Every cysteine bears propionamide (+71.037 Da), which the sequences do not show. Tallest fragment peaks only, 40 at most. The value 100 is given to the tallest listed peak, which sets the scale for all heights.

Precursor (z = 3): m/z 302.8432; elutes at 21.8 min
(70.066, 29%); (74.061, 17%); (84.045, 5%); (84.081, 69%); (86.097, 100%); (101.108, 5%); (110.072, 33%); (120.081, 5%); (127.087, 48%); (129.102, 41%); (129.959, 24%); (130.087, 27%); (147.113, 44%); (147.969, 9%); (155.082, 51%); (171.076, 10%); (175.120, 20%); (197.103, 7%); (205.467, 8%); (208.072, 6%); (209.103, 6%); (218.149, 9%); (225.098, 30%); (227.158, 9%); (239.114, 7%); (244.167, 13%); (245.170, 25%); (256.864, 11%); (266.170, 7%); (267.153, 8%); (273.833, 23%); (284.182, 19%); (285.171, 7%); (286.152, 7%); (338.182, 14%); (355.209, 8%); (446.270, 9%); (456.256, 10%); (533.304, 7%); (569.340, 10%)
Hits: {"SHILTHAK": "99%"}
Chemical formula: C40H67N13O11
Calculated monoisotopic mass: 905.5083 Da
Mass error: -0.6 ppm
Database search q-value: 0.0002
Protein match: Transcriptional repressor protein YY1 (YY1, P25490)
Position in protein: 402-409
Measured neutral mass: 905.508 Da
Residues the ladder does not order: none
Labelled peaks: 147.113 is y1+, 74.061 is y1++, 218.149 is y2+, 355.209 is y3+, 456.256 is y4+, 569.340 is y5+, 285.171 is y5++, 273.833 is y7+++, 225.098 is b2+, 338.182 is b3+, 129.102 is y1-H2O+, 130.087 is y1-NH3+, 197.103 is a2+, 84.081 is immonium K-NH3, 86.097 is immonium L/I, 101.108 is immonium K, 110.072 is immonium H

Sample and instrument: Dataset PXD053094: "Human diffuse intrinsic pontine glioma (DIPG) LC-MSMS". Species sampled: Homo sapiens. Recorded for this sample: material: anti-Flag immunoprecipitate from whole-cell lysate; extract: Flag affinity pull-down, SDS-PAGE gel bands. The protease here was trypsin. The measurements used Q Exactive HF as the mass spectrometer and HCD for fragmentation.